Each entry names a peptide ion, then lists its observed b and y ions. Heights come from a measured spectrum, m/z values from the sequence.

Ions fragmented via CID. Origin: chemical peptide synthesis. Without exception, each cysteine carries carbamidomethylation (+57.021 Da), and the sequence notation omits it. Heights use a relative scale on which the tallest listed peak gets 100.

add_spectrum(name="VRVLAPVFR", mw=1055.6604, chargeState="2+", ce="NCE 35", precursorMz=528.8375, mz_array=np.array([801.498,735.488,702.430,882.556,518.309,589.346,539.366,256.177,175.119,468.329,479.303,318.713,355.245,322.187,636.419,441.782,421.256,401.253,295.176,368.247,270.187,957.599]), intensity_array=np.array([100,60,54,43,38,37,25,21,18,8,8,7,5,4,3,3,2,1,1,1,1,1]), ann=["y7","b7","y6","b8","y4","y5","b5","b2","y1","b4","y8++","b6++","b3","y2","b6","b8++","y3","y7++","y5++","b7++","b5++","y8"])

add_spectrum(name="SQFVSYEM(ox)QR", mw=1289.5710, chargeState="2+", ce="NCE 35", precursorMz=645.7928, mz_array=np.array([829.351,1075.488,928.419,363.166,742.319,462.235,579.255,216.098,538.247,450.213,549.267,841.373,712.330,303.178,1116.467,988.408,602.277,464.713,415.179]), intensity_array=np.array([100,42,37,35,27,25,23,20,15,12,9,4,4,4,3,3,2,1,1]), ann=["y6","y8","y7","b3","y5","b4","y4","b2","y8++","y3","b5","b7","b6","y2","b9","b8","y9++","y7++","y6++"])

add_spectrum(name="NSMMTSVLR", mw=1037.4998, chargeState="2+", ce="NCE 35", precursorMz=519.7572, mz_array=np.array([706.392,837.432,575.351,333.123,462.736,474.303,464.163,202.082,288.179,288.203,419.220,387.271,565.211,175.119,864.395,751.311,924.464,652.243,353.699]), intensity_array=np.array([100,76,70,41,39,35,33,22,21,21,19,12,10,9,7,6,6,4,1]), ann=["y6","y7","y5","b3","y8++","y4","b4","b2","y5++","y2","y7++","y3","b5","y1","b8","b7","y8","b6","y6++"])

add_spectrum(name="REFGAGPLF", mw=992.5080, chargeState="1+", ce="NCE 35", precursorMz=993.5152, mz_array=np.array([828.436,618.299,561.278,561.303,433.219,433.245,490.241,715.352,708.372,376.223,286.151,837.414,504.282]), intensity_array=np.array([100,39,38,38,24,24,21,17,16,12,7,7,4]), ann=["b8","b6","b5","y6","b3","y4","b4","b7","y7","y3","b2","y8","y5"])

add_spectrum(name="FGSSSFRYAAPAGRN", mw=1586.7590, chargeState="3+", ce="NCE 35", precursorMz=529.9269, mz_array=np.array([514.273,257.640,692.342,1074.500,585.310,417.220,720.853,586.280,648.826,605.310,346.183,293.159,728.360,621.799,205.097,1003.463,656.347,769.363,292.129,613.262,466.193,379.161,385.185,932.426,819.411,328.677,289.162,209.114,173.595,975.512]), intensity_array=np.array([100,78,31,27,22,19,16,15,14,11,10,9,5,5,5,5,3,3,3,2,2,1,1,1,1,1,1,1,1,1]), ann=["y5","y5++","y13++","b10","y6","y4","y14++","b11++","y12++","y11++","y3","y6++","b14++","b12++","b2","b9","y7","b7","b3","b6","b5","b4","b7++","b8","y8","y7++","y2","y4++","y3++","y9"])

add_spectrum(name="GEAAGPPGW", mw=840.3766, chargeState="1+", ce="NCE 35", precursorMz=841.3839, mz_array=np.array([456.224,513.246,637.294,584.283,655.320,359.171,483.220,580.273,262.119,784.362,329.146,386.167,258.108]), intensity_array=np.array([100,44,24,21,14,12,3,3,1,1,1,1,1]), ann=["y4","y5","b8","y6","y7","y3","b6","b7","y2","y8","b4","b5","b3"])

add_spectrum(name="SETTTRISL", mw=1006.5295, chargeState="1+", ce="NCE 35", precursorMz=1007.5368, mz_array=np.array([791.462,676.326,876.442,789.410,589.367,690.414,488.319,520.225,419.177,920.505,318.130,332.218]), intensity_array=np.array([100,33,18,9,6,4,4,3,1,1,1,1]), ann=["y7","b6","b8","b7","y5","y6","y4","b5","b4","y8","b3","y3"])

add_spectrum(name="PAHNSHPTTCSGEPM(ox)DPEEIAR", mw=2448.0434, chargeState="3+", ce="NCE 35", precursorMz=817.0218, mz_array=np.array([537.250,688.786,1073.493,714.378,868.344,1376.565,903.388,644.290,829.405,737.312,1102.455,1072.455,1103.469,624.265,488.283,976.440,1259.557,1140.984,981.391,1202.536,359.240,1045.913,617.325,1015.433,595.754,1190.501,472.223,673.798,1346.589,1247.522,971.917,943.438,804.337,842.390,246.156,552.238,415.206,507.231,420.199,357.693,854.861,741.343,1506.620,488.724,306.156,421.699,371.175,1607.668,630.282,1176.503,322.649,810.830,1708.715,254.119,1805.768,1473.618,309.166]), intensity_array=np.array([100,97,68,63,46,39,29,21,13,10,10,8,8,8,6,4,4,4,4,3,3,3,3,3,2,2,2,2,2,2,2,2,2,2,2,2,2,2,2,2,1,1,1,1,1,1,1,1,1,1,1,1,1,1,1,1,1]), ann=["y9++","b13++","y9","y6","b16++","b13","y16++","b6","y7","b14++","b20++","y19++","b10","b12++","y4","y8","y11","y20++","b18++","y10","y3","b19++","y5","y18++","b11++","b11","b9++","y12++","y12","b12","y17++","b9","y14++","b8","y2","b10++","y7++","b5","b4","y6++","y15++","b7","y13","y8++","b3","b8++","b7++","y14","y11++","y21++","b6++","b15++","y15","b5++","y16","b14","y5++"])

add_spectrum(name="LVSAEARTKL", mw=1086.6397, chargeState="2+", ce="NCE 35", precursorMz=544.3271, mz_array=np.array([438.251,875.495,487.785,478.780,588.383,717.425,517.346,213.160,788.462,500.271,828.457,727.410,394.735,300.192,956.552,260.197,361.245,359.216,371.229,974.563,571.309,364.208]), intensity_array=np.array([100,99,60,28,22,21,19,17,13,10,8,7,6,5,4,3,3,3,3,2,1,1]), ann=["y8++","y8","y9++","b9++","y5","y6","y4","b2","y7","b5","b8","b7","y7++","b3","b9","y2","y3","y6++","b4","y9","b6","b7++"])

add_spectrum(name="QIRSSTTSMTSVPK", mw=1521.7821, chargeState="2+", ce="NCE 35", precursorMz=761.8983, mz_array=np.array([1279.631,244.166,572.315,563.276,688.846,531.314,590.785,662.354,547.269,992.483,673.363,431.225,861.442,476.244,640.319,951.482,485.283,749.386,375.197,496.745,1180.563,398.251,1376.684,343.234,430.266,641.327,774.410,242.150,1125.546,1038.514,1093.531,850.434,1394.731,1281.647]), intensity_array=np.array([100,27,24,16,15,14,13,13,12,10,9,9,9,9,9,7,7,6,6,6,6,6,5,5,5,4,4,4,2,2,2,2,1,1]), ann=["b12","y2","b5","y11++","b13++","y5","b11++","y6","b10++","b9","b6","b8++","b8","y9++","b12++","y9","b4","y7","y7++","b9++","b11","b3","b13","y3","y4","y12++","b7","b2","y11","y10","b10","y8","y13","y12"])

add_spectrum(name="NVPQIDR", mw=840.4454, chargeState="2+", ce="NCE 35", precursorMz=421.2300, mz_array=np.array([628.341,314.674,214.119,403.230,175.119,727.410,290.146,364.208,667.341,552.314,531.289,439.230,266.148]), intensity_array=np.array([100,42,31,3,2,2,2,1,1,1,1,1,1]), ann=["y5","y5++","b2","y3","y1","y6","y2","y6++","b6","b5","y4","b4","y4++"])

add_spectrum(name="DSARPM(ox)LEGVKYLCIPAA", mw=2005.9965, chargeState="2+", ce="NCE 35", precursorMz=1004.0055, mz_array=np.array([1072.509,875.437,946.492,916.419,959.482,973.441,1200.604,1749.866,787.377,430.204,1476.752,818.895,902.976,935.502,1363.667,923.963,1091.592,674.293,867.458,738.879,682.337,789.407,807.407,644.344,1636.782,371.229,531.260,1333.718,740.881,1577.807,487.224,667.363,1034.570,1220.634,1480.754,546.299,527.257,1733.908]), intensity_array=np.array([100,80,61,43,39,26,25,19,18,17,16,14,13,11,11,11,10,10,10,9,6,5,4,4,3,3,3,2,2,2,2,1,1,1,1,1,1,1]), ann=["b10","b15++","y17++","b8","b17++","b9","b11","b15","b7","b4","b13","b14++","y16++","y8","b12","b16++","y10","b6","y15++","b13++","b12++","y14++","y7","y6","b14","y4","y5","y12","y13++","y14","b9++","y12++","y9","y11","y13","y10++","b5","y15"])

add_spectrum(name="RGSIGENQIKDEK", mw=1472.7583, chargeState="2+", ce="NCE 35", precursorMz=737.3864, mz_array=np.array([599.812,600.310,955.496,1198.617,1083.591,664.334,842.411,391.182,276.155,519.277,714.353,874.463,632.361,421.709,1327.660,1317.664,414.246,471.267,502.256,542.299,760.420,630.825,301.162,1260.643,587.309,530.767,1003.505,1173.611,214.130]), intensity_array=np.array([100,100,79,77,62,59,34,32,23,19,16,11,10,8,7,7,7,5,3,2,2,2,2,1,1,1,1,1,1]), ann=["b11++","b6","b9","b11","b10","b12++","b8","y3","y2","y4","b7","y7","y5","b8++","b12","y12","b4","b5","y8++","b10++","y6","y11++","b3","y11","y10++","y9++","y8","y10","b2"])

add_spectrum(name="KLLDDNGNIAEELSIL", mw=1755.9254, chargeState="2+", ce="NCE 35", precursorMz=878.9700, mz_array=np.array([813.423,756.881,983.516,713.365,1425.722,656.823,1183.595,1054.553,1312.638,870.432,1512.754,699.367,774.424,585.324,470.297,574.345,703.387,592.301,332.218,355.270,1402.670,1172.616,445.302,1515.754,1058.573,1287.643,1001.551,887.508,1625.838,1628.838,492.261]), intensity_array=np.array([100,71,51,42,37,32,32,32,29,22,20,17,15,11,10,9,9,6,6,4,4,4,4,2,2,1,1,1,1,1,1]), ann=["b15++","b14++","b9","b13++","b13","b12++","b11","b10","b12","b8","b14","b6","y7","b5","b4","y5","y6","b11++","y3","b3","y13","y11","y4","y14","y10","y12","y9","y8","b15","y15","b9++"])